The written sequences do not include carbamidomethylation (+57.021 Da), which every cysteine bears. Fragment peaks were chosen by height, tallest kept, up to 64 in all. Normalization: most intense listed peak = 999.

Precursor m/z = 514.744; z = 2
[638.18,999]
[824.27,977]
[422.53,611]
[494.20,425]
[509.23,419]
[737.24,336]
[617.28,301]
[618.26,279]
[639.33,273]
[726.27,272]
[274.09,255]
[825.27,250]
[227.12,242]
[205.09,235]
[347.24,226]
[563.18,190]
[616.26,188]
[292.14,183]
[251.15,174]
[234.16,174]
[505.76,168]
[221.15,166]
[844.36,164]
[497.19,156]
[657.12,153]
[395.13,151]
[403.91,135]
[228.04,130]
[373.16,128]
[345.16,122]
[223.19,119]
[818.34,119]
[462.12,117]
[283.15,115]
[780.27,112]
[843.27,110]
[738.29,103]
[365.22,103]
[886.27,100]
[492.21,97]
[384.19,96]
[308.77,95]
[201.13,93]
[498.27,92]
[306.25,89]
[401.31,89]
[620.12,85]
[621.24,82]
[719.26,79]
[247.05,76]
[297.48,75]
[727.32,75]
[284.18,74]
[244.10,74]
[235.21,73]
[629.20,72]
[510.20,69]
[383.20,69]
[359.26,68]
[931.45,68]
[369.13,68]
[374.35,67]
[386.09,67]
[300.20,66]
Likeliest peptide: GFSVENGYR - confident
Modifications: none; Monoisotopic mass: 1027.4723 Da; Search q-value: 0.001; From protein: HTH-type transcriptional regulator GanR (ganR, O07008); Position in protein: 216-224; Residues whose order the peaks leave open: G1-F2, G7-R9
Labelled peaks:
* 638.18 = y5
* 824.27 = y7
* 509.23 = y4
* 737.24 = y6
* 617.28 = b6-NH3
* 639.33 = y5 isotope
* 274.09 = b3-H2O
* 825.27 = y7 isotope
* 205.09 = b2
* 616.26 = b6-H2O
* 292.14 = b3
* 505.76 = precursor-H2O^2
* 395.13 = y3
* 373.16 = b4-H2O
* 738.29 = y6 isotope
* 492.21 = y4-NH3 or a5
* 719.26 = y6-H2O
* 510.20 = y4 isotope
* 369.13 = y6^2

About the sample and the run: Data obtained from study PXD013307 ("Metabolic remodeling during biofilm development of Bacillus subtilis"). The sample originates from Bacillus subtilis subsp. subtilis NCIB 3610 = ATCC 6051 = DSM 10. Recorded for this sample: strain: NCIB 3610; material: pellicle biofilm cells; time: 32 h. The digesting enzyme was trypsin. Fragmentation was carried out by HCD. Fragments were measured at unit resolution, so match them within 0.5 m/z.